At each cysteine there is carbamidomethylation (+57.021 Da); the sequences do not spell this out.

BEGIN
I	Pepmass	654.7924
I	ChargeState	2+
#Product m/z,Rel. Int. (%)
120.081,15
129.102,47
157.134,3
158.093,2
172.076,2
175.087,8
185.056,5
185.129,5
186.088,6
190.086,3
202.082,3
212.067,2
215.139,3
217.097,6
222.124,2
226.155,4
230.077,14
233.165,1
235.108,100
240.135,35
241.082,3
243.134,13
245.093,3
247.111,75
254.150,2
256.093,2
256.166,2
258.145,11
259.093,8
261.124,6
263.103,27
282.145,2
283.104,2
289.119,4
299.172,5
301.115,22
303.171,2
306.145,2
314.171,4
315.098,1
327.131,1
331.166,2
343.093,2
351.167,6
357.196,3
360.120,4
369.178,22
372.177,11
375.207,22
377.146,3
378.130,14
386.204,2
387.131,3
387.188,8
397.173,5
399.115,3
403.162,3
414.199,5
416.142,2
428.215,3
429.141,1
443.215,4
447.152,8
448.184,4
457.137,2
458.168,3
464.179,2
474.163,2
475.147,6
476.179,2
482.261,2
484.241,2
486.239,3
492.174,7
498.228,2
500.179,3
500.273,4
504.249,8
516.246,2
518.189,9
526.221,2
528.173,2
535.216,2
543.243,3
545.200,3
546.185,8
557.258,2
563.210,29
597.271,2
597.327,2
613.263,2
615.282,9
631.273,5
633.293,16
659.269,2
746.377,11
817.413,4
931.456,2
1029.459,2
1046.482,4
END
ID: DFDNAIEEKPM
Assignment confidence: very high, 99%
Molecular formula: C56H85N13O21S
Monoisotopic mass: 1307.5704 Da
Explained intensity: 77%
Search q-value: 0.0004
From protein: Probable rRNA-processing protein EBP2 homolog (C18A3.3, Q09958)
Location: 33-43
Organism: Caenorhabditis elegans
Measured neutral mass: 1307.570 Da
Residues whose order the peaks leave open: D1-F2, P10-M11
Labelled peaks: imm(F) = 120.081 | int. AI-CO = 157.134 | int. NA-CO = 158.093 | int. AI = 185.129 | int. NA = 186.088 | int. DN-CO = 202.082 | int. IE-CO = 215.139 | int. KP = 226.155 | int. DN = 230.077 | a(2) = 235.108 | int. EK-H2O = 240.135 | int. EE-H2O = 241.082 | int. IE = 243.134 | b(2)-H2O = 245.093 | y(2) = 247.111 | int. EK = 258.145 | int. EE = 259.093 | b(2) = 263.103 | int. NAI = 299.172 | int. DNA = 301.115 | int. AIE = 314.171 | y(3)-H2O = 357.196 | b(3)-H2O = 360.120 | int. EEK-H2O = 369.178 | int. IEE = 372.177 | y(3) = 375.207 | int. FDN = 377.146 | b(3) = 378.130 | int. EEK = 387.188 | int. DNAI = 414.199 | int. NAIE = 428.215 | int. AIEE = 443.215 | int. FDNA = 448.184 | a(4) = 464.179 | b(4)-H2O = 474.163 | b(4)-NH3 = 475.147 | int. EEKP = 484.241 | y(4)-H2O = 486.239 | b(4) = 492.174 | int. IEEK = 500.273 | y(4) = 504.249 | a(5) = 535.216 | b(5)-H2O = 545.200 | b(5)-NH3 = 546.185 | b(5) = 563.210 | y(5)-H2O = 615.282 | y(5) = 633.293 | b(6)-NH3 = 659.269 | y(6) = 746.377 | y(7) = 817.413 | y(8) = 931.456 | y(9)-NH3 = 1029.459 | y(9) = 1046.482

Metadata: Derived from Caenorhabditis elegans. Conditions of this sample: strain: syp-4::ha(ie29); gfp::cosa-1(meIs8); genotype: HA-tagged SYP-4, GFP-tagged COSA-1; material: meiotic nuclei from germline; time: young adult (48 hours after L1); medium: peptone-enriched nematode growth medium with E. coli OP50; treatment: bait: anti-HA antibody (SYP-4::HA); extract: anti-HA immunoprecipitation, in-gel digestion. Proteolysis: chymotrypsin.